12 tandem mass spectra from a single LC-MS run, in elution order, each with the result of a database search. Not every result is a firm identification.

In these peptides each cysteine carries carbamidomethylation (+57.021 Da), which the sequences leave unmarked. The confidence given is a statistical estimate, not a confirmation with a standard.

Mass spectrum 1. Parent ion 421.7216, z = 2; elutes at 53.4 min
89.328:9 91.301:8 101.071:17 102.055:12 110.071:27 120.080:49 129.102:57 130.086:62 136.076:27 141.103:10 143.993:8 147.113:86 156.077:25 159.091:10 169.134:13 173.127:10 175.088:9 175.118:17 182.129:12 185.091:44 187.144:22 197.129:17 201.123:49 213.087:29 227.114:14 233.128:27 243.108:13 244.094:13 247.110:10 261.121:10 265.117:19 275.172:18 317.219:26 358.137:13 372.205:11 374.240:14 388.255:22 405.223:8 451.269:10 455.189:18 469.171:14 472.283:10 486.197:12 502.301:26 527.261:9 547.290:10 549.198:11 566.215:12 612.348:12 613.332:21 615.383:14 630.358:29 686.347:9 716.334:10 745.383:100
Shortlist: unknown

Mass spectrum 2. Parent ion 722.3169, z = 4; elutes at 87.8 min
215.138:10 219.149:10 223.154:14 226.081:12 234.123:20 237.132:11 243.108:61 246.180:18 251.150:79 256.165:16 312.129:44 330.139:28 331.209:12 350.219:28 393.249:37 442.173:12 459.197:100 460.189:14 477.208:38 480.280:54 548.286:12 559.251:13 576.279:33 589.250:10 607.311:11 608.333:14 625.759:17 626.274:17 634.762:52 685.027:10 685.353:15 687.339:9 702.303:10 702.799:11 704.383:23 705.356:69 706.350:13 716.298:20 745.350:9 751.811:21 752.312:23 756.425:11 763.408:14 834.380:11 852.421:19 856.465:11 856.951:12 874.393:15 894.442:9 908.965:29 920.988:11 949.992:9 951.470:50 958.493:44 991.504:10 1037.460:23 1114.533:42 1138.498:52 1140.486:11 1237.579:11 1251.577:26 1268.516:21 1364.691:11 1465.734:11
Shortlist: no confident match
Part of the spectrum fits: IHVLTHTLHYGMGVFEGVR, 3+, precursor 722.71. Ions: b2 251.15, y3 331.21, b3 350.22, y7 763.41, y9 951.47, y10 1114.53, y13 1465.73

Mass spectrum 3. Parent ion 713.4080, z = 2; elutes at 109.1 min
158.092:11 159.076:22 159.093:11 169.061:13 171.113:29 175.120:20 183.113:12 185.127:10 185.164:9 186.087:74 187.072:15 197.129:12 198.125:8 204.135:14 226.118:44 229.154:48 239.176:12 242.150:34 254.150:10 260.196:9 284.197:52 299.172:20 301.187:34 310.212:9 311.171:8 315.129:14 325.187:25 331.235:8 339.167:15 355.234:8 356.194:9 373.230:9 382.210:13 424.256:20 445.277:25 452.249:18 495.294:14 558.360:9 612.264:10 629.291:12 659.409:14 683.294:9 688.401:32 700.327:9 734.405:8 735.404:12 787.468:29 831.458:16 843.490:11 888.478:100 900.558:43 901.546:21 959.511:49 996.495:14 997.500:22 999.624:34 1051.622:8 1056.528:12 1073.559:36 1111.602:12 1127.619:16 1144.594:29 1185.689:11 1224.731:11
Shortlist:
  NSPQVLVSALIER	strong, 85%
Formula: C62H108N18O20; Order not fixed by the main ion series: N1-S2, P3-Q4, S8-E12
Identified fragments:
158.092 11 y1-NH3
159.076 22 ?
159.093 11 ?
169.061 13 ?
171.113 29 ?
175.120 20 y1
183.113 12 ?
185.127 10 ?
185.164 9 ?
186.087 74 ?
187.072 15 ?
197.129 12 ?
198.125 8 ?
204.135 14 ?
226.118 44 ?
229.154 48 ?
239.176 12 ?
242.150 34 ?
254.150 10 ?
260.196 9 ?
284.197 52 ?
299.172 20 ?
301.187 34 ?
310.212 9 ?
311.171 8 ?
315.129 14 ?
325.187 25 ?
331.235 8 ?
339.167 15 ?
355.234 8 ?
356.194 9 ?
373.230 9 ?
382.210 13 ?
424.256 20 ?
445.277 25 ?
452.249 18 ?
495.294 14 ?
558.360 9 ?
612.264 10 ?
629.291 12 ?
659.409 14 ?
683.294 9 ?
688.401 32 y6
700.327 9 ?
734.405 8 ?
735.404 12 ?
787.468 29 y7
831.458 16 ?
843.490 11 ?
888.478 100 ?
900.558 43 y8
901.546 21 ?
959.511 49 ?
996.495 14 ?
997.500 22 ?
999.624 34 y9
1051.622 8 ?
1056.528 12 ?
1073.559 36 ?
1111.602 12 ?
1127.619 16 ?
1144.594 29 ?
1185.689 11 ?
1224.731 11 y11

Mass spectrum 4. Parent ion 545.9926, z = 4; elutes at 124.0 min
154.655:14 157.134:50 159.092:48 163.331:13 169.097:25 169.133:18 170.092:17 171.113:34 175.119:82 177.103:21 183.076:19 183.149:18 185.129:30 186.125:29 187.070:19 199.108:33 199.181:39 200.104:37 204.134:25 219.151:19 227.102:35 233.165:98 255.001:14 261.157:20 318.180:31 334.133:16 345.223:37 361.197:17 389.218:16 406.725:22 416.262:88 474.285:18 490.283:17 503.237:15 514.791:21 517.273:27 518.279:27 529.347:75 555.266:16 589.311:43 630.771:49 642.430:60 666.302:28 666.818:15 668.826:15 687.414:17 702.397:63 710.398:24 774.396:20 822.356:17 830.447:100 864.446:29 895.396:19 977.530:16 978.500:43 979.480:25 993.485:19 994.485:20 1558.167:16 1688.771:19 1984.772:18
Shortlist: no confident match
Part of the spectrum fits: LFQIDLWR, 2+, precursor 545.81. Ions: y1 175.12, b2 261.16, y2 361.20, b3 389.22, y3 474.29, y4 589.31, y5 702.40, y6 830.45

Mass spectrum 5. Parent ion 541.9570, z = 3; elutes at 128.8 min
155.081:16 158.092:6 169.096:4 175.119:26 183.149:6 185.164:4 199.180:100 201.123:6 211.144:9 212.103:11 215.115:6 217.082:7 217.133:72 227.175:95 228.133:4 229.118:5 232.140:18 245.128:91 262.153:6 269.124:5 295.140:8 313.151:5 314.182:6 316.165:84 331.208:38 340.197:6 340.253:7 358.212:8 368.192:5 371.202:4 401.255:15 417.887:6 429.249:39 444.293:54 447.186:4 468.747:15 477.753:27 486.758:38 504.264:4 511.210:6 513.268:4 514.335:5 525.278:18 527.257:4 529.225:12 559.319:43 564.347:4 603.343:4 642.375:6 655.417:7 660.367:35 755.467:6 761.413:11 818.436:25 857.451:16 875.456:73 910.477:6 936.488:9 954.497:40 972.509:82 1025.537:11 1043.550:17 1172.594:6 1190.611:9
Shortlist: no confident match

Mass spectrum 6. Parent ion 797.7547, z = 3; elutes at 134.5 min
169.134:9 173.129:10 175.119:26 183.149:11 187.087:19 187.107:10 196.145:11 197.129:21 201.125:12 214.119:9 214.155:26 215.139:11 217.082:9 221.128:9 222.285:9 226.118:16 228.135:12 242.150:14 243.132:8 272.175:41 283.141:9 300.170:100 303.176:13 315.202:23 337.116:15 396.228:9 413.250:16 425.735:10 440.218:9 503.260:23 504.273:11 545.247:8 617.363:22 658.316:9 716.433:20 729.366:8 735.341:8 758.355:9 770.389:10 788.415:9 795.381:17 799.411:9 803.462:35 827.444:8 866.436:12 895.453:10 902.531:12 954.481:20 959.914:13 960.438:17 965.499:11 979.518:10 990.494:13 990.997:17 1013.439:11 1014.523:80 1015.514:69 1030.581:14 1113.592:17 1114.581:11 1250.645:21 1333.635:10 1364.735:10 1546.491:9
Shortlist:
  LWIAPSCSLLHVPVSLDAEQR	strong, 90%
Formula: C107H171N29O31S; Order not fixed by the main ion series: L1-W2, P5-L10, P13-D17, A18-E19
Identified fragments:
169.134 9 ?
173.129 10 ?
175.119 26 y1
183.149 11 ?
187.087 19 ?
187.107 10 ?
196.145 11 ?
197.129 21 ?
201.125 12 ?
214.119 9 ?
214.155 26 ?
215.139 11 ?
217.082 9 ?
221.128 9 ?
222.285 9 ?
226.118 16 ?
228.135 12 ?
242.150 14 ?
243.132 8 ?
272.175 41 a2
283.141 9 ?
300.170 100 b2
303.176 13 y2
315.202 23 ?
337.116 15 ?
396.228 9 ?
413.250 16 b3
425.735 10 ?
440.218 9 ?
503.260 23 y4
504.273 11 ?
545.247 8 ?
617.363 22 ?
658.316 9 ?
716.433 20 ?
729.366 8 ?
735.341 8 ?
758.355 9 ?
770.389 10 ?
788.415 9 ?
795.381 17 ?
799.411 9 ?
803.462 35 ?
827.444 8 ?
866.436 12 ?
895.453 10 ?
902.531 12 ?
954.481 20 y17^2
959.914 13 ?
960.438 17 ?
965.499 11 ?
979.518 10 ?
990.494 13 ?
990.997 17 ?
1013.439 11 ?
1014.523 80 y9
1015.514 69 ?
1030.581 14 ?
1113.592 17 y10
1114.581 11 ?
1250.645 21 y11
1333.635 10 ?
1364.735 10 ?
1546.491 9 ?
Further peaks fit a co-eluting peptide: QIVFSSFDMHLHTDYDPQGAVSVLELSR, 4+, precursor 798.64. Ions: b2 242.15, y4 504.27, y5 617.36, y6 716.43, y7 803.46, y8 902.53, y10 1030.58

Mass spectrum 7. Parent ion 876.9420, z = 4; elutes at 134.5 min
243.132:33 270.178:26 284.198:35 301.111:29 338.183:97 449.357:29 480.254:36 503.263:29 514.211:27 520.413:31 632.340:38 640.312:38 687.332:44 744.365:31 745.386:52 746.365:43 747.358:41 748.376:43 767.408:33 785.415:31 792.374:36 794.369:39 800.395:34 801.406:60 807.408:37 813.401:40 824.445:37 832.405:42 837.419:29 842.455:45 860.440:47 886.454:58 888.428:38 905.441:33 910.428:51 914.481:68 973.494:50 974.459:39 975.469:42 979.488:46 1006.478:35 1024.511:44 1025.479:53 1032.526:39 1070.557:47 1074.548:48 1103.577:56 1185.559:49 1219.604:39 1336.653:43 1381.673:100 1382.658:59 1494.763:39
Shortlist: no reliable match

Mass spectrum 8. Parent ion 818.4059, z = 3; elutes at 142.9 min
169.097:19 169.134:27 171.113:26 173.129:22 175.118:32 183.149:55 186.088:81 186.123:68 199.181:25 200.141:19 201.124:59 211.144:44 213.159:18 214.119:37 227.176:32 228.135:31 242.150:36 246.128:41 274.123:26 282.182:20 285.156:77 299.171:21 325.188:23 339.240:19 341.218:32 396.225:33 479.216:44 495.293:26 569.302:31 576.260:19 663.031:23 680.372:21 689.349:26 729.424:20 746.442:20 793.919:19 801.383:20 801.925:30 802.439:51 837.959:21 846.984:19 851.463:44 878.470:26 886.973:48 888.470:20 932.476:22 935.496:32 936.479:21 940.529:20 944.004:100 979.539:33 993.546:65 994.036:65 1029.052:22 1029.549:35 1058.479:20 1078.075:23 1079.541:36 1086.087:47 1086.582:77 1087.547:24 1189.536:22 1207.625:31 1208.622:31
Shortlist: unidentified

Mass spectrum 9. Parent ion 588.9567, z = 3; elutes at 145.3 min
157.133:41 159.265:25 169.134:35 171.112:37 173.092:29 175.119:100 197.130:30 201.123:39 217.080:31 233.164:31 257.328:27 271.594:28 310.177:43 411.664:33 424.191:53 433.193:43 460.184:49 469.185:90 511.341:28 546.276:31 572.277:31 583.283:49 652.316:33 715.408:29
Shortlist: unidentified

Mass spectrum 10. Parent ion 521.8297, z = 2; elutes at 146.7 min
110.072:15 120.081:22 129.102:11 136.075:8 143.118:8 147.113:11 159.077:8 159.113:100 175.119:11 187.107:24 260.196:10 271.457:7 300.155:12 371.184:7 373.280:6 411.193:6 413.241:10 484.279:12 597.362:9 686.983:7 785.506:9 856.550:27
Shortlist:
  SVADLLALLK	strong, 90%
Formula: C48H87N11O14; Order not fixed by the main ion series: S1-V2, D4-A7
Identified fragments:
110.072 15 ?
120.081 22 ?
129.102 11 y1-H2O
136.075 8 ?
143.118 8 ?
147.113 11 y1
159.077 8 ?
159.113 100 a2
175.119 11 ?
187.107 24 b2
260.196 10 y2
271.457 7 ?
300.155 12 int(ADL)
371.184 7 ?
373.280 6 y3
411.193 6 ?
413.241 10 int(ADLL)
484.279 12 ?
597.362 9 ?
686.983 7 ?
785.506 9 y7
856.550 27 y8

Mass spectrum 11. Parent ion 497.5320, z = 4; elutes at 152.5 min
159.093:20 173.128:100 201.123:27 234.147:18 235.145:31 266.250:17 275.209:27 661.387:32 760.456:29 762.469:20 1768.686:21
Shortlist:
  VSGTIETVHFREGSIVKK	weak, 45%
Identified fragments:
159.093 20 ?
173.128 100 ?
201.123 27 ?
234.147 18 ?
235.145 31 ?
266.250 17 ?
275.209 27 y2
661.387 32 ?
760.456 29 y7
762.469 20 ?
1768.686 21 ?

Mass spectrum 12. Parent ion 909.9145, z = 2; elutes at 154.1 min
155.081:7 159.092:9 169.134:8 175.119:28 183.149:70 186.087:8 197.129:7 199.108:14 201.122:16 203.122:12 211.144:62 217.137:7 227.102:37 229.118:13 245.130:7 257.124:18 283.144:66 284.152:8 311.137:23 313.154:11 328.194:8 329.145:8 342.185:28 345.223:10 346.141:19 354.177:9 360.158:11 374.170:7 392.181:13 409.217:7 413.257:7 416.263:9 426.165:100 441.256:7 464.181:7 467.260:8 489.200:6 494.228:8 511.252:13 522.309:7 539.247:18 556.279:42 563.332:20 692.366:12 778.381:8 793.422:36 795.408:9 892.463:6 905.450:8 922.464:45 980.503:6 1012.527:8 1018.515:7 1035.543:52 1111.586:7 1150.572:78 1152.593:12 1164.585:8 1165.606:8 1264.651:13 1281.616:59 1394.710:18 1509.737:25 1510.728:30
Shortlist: no reliable match

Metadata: Derived from Cupriavidus metallidurans CH34. Ultrasonication, ultracentrifugation into soluble and membrane fractions, SP3 digestion with trypsin/Lys-C, C18 cleanup; 180 min nanoLC gradient, Orbitrap Exploris 480 with FAIMS, label-free. Recorded for this sample: medium: Tris-buffered mineral salt medium with sodium gluconate. Enzymatic digestion was performed using trypsin. Acquisition details: instrument Orbitrap Exploris 480, fragmentation HCD.